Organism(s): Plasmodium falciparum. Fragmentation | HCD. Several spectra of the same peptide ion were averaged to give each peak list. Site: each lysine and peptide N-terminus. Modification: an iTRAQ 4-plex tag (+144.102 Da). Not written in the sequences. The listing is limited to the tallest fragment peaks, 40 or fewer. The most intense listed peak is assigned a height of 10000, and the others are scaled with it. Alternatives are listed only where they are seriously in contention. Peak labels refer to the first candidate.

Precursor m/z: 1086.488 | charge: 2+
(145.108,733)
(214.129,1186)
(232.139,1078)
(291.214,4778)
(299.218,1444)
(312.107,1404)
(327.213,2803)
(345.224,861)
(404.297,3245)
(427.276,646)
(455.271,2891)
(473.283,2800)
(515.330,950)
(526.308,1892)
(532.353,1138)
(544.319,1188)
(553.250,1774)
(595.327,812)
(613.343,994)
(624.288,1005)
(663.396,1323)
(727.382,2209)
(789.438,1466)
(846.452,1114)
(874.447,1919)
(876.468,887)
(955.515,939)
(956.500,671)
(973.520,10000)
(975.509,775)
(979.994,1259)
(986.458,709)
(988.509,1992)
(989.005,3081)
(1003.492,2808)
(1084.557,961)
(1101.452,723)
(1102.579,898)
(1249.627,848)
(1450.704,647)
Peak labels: 973.520: y(8)-H3PO4, 291.214: y(1), 404.297: y(2), 455.271: b(3)-H3PO4, 1003.492: b(8)-H3PO4, 327.213: b(2)-H3PO4, 727.382: b(6)-H3PO4, 874.447: b(7)-H3PO4, 526.308: b(4)-H3PO4, 553.250: b(3), 789.438: y(6)-H3PO4, 312.107: b(1), 663.396: y(4), 532.353: y(3), 624.288: b(4), 613.343: b(5)-H3PO4, 515.330: y(3)-NH3, 1102.579: y(9)-H3PO4, 876.468: y(7)-H3PO4, 1249.627: y(10)-H3PO4, 145.108: intact tag, 1450.704: y(12)-H3PO4
Peptide: S[Phospho]IQASNFEPSGS[Phospho]MQLK - 80%; alternatively S[Phospho]IQASNFEPS[Phospho]GSMQLK - 15%